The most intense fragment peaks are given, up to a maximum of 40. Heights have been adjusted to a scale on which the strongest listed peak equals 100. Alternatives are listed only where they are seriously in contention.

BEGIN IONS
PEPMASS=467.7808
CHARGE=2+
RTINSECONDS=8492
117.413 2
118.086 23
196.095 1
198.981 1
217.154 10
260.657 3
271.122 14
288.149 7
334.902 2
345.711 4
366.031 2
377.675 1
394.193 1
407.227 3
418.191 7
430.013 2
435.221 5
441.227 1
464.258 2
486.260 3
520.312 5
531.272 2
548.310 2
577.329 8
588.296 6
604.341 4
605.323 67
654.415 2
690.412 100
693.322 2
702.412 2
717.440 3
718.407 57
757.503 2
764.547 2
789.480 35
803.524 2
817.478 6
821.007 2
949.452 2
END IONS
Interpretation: MRFLGLVV (0.99)
Mods: none
Molecular formula: C44H75N11O9S
Calculated monoisotopic mass: 933.5470 Da
Intensity explained: 87%
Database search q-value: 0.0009
Taxon: Homo sapiens
Precursor neutral mass: 933.547 Da
Residues the ladder does not order: L4-G5
Peak assignments: a6 at 690.412; b5 at 605.323; b6 at 718.407; a7 at 789.480; y1 at 118.086; b2-NH3 at 271.122; y2 at 217.154; a5 at 577.329; b3-NH3 at 418.191; b2 at 288.149; b5-NH3 at 588.296; b7 at 817.478; b3 at 435.221; a3 at 407.227; b4-NH3 at 531.272; y7 at 803.524

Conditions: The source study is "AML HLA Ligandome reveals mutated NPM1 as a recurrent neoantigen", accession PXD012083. Organism(s): Homo sapiens. The sample: material: peripheral blood mononuclear cells; clinical group: acute myeloid leukemia; extract: HLA-bound peptides (immunoprecipitation). Sample preparation did not include digestion with a protease. Peptides were fragmented with HCD.